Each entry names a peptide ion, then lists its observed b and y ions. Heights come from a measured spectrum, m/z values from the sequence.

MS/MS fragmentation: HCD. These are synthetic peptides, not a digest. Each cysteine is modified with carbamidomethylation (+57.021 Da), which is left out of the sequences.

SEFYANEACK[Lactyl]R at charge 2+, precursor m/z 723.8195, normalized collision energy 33
[175.119, 52] y1
[217.082, 100] b2
[364.150, 52] b3
[375.235, 34] y2
[527.214, 3] b4
[598.251, 3] b5

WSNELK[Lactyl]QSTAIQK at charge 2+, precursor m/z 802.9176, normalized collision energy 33
[147.113, 100] y1
[274.119, 28] b2
[275.171, 52] y2
[388.162, 17] b3
[388.255, 38] y3
[459.293, 31] y4
[517.204, 17] b4
[560.340, 26] y5
[647.372, 78] y6
[775.431, 73] y7
[975.547, 73] y8
[1088.631, 53] y9
[1217.674, 23] y10
[1331.717, 36] y11
[1418.749, 28] y12

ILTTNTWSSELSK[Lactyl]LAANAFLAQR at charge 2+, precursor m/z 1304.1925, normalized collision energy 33
[175.119, 39] y1
[227.175, 26] b2
[303.178, 20] y2
[374.215, 33] y3
[487.299, 31] y4
[543.314, 8] b5
[634.367, 31] y5
[644.361, 9] b6
[705.404, 25] y6
[767.393, 8] b13^2
[819.447, 46] y7
[890.484, 45] y8
[961.521, 100] y9
[1074.605, 66] y10
[1274.722, 31] y11
[1361.754, 73] y12
[1474.838, 49] y13
[1603.880, 23] y14
[1690.912, 39] y15
[1777.944, 63] y16
[1964.024, 17] y17

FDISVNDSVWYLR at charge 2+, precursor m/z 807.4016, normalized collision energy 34
[175.119, 32] y1
[263.103, 51] b2
[288.203, 13] y2
[376.187, 5] b3
[451.266, 13] y3
[463.219, 6] b4
[637.346, 27] y4
[736.414, 12] y5
[823.446, 52] y6
[938.473, 26] y7
[1052.516, 100] y8
[1151.584, 40] y9
[1163.537, 3] b10
[1238.616, 92] y10
[1351.700, 12] y11
[1466.727, 6] y12

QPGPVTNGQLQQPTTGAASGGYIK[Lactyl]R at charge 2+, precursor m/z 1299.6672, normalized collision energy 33
[175.119, 18] y1
[375.235, 5] y2
[765.425, 7] y6
[852.457, 14] y7
[923.495, 14] y8
[924.484, 6] y17^2
[1051.553, 25] y10
[1152.601, 10] y11
[1350.701, 100] y13
[1478.760, 16] y14
[1606.818, 13] y15
[1719.902, 11] y16
[1904.982, 11] y18